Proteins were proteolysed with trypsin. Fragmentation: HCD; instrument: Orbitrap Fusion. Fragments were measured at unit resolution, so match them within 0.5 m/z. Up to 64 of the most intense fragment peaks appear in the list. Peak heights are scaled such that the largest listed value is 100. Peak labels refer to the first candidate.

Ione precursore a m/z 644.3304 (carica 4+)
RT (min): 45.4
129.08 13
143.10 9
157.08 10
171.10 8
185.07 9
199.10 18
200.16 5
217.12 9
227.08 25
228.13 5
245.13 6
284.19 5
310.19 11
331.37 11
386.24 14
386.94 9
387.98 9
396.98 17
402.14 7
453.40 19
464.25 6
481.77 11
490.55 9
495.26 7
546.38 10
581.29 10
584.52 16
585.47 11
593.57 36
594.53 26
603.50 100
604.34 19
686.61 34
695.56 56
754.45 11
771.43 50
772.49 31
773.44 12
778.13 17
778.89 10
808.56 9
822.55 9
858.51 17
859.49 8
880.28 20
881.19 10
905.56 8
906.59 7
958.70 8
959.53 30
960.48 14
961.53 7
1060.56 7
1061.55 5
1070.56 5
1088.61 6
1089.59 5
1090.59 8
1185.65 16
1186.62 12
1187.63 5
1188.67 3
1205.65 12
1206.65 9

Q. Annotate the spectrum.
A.
ion	m/z
y4+	464.25
y7+	771.43
y7++	386.24
y8+	858.51
y9+	959.53
y10+	1088.61
y11+	1185.65
y11++	593.57
b4+	495.26
b7++	396.98
b8+	905.56
b8++	453.40
b9++	481.77
b10+	1090.59
b11+	1205.65
b11++	603.50
b13++	695.56
b15++	808.56
y1-H2O+	129.08
y7-NH3+	754.45
y10-H2O+	1070.56
b13-H2O++	686.61
y7+ iso1	772.49
y8+ iso1	859.49
y9+ iso1	960.48
y11+ iso1	1186.62
b11+ iso1	1206.65

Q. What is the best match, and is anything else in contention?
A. HSRNPSLLGQDPSPETSPPICTLK (confident)

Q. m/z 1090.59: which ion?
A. The peak at m/z 1090.59 is b10+: the first 10 residues (HSRNPSLLGQ), charge 1+.

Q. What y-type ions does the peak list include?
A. y4, y7, y8, y9, y10 and y11.